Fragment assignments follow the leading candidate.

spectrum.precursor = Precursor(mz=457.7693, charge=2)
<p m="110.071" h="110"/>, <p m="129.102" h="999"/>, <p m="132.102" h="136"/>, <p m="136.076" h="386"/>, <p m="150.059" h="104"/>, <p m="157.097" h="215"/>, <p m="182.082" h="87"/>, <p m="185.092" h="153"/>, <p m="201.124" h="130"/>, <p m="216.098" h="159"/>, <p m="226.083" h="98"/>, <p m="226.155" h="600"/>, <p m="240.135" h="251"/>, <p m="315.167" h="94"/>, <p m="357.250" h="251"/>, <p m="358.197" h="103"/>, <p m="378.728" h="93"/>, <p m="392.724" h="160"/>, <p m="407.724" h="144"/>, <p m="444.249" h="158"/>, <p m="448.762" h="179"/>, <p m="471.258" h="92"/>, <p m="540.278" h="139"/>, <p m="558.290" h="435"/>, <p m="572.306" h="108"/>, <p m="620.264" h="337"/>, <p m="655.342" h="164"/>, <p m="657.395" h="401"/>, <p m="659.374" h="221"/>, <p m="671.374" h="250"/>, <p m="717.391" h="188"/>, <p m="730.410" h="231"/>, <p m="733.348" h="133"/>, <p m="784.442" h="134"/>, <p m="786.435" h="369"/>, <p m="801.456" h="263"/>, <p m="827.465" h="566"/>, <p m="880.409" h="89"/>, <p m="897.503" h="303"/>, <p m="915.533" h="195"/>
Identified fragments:
y1: 132.102
b2-18: 240.135
b3: 315.167
y3: 357.250
prec-18^2: 448.762
b5: 471.258
b6-18: 540.278
b6: 558.290
b7: 655.342
y7: 657.395
y8: 786.435
Peptide call: KEGVGSPKL
ID confidence: 99%
Runners-up: -
Molecular formula: C40H71N11O13; Precursor error: +0.8 ppm; Matched intensity: 27%; Bond coverage: 7 of 8; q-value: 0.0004; From protein: E3 ubiquitin-protein ligase UBR4 (UBR4, Q5T4S7); Residues: 452-460; Neutral mass: 913.524 Da; Residues whose order the peaks leave open: V4-G5

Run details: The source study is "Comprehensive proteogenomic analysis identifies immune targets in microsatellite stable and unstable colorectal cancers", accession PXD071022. Species sampled: Homo sapiens. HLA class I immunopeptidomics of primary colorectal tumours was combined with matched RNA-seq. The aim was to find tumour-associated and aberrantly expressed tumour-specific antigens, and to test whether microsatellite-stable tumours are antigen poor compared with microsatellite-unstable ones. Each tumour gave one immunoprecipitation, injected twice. Sample conditions: material: primary tumor tissue (large intestine); clinical group: colorectal adenocarcinoma; extract: HLA class I peptides (W6/32 immunoprecipitation). The peptides went into the measurement without being digested by a protease. The instrument in this experiment was Orbitrap Ascend.